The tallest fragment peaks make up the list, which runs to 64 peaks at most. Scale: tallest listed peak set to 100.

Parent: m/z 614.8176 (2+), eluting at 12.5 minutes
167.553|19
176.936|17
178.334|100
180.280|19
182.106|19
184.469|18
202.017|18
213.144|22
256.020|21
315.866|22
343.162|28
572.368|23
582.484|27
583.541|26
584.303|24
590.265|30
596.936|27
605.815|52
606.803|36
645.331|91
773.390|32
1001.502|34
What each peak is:
645.331,y6
773.390,y7 +Q
1001.502,y9 +DL
343.162,b3 +LND
584.303,b5 +LQ
605.815,parent-H2O^2+
Sequence: LNDLQGQQANK (0.90)
Mods: none
Elemental formula: C50H85N17O19
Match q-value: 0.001
Precursor neutral mass: 1227.621 Da

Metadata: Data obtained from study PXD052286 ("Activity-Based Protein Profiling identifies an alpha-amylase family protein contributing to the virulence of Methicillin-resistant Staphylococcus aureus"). The sample comes from Staphylococcus aureus. Digestion: trypsin. Instrument used: LTQ Orbitrap. Fragmentation used: CID.